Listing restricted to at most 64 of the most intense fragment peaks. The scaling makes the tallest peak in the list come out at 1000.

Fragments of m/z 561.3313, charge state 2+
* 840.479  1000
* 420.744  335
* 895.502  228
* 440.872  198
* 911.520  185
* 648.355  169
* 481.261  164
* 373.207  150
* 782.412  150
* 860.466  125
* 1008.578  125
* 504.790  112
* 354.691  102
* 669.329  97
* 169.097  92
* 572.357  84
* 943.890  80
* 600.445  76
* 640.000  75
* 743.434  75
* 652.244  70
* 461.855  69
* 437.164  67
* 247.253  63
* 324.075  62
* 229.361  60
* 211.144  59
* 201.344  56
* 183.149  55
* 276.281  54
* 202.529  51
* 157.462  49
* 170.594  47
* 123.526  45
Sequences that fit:
- LPAPVVATPEK (confidence 0.99)
Modifications: none | Precursor error: -1.0 ppm | Explained intensity: 49% | Bond coverage: 5 of 10 | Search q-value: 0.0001 | Order taken from the database: V5-T8, P9-K11
Identified fragments: 373.207 is y3; 743.434 is y7; 840.479 is y8; 420.744 is y8++; 911.520 is y9; 1008.578 is y10; 504.790 is y10++; 211.144 is b2; 183.149 is a2; 169.097 is PA internal

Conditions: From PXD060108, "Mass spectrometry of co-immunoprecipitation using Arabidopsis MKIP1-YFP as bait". Taxon: Arabidopsis thaliana. The digesting enzyme was trypsin. MS used: Q Exactive. Multiply charged fragments may be listed at their singly charged m/z, since the data were charge-deconvoluted.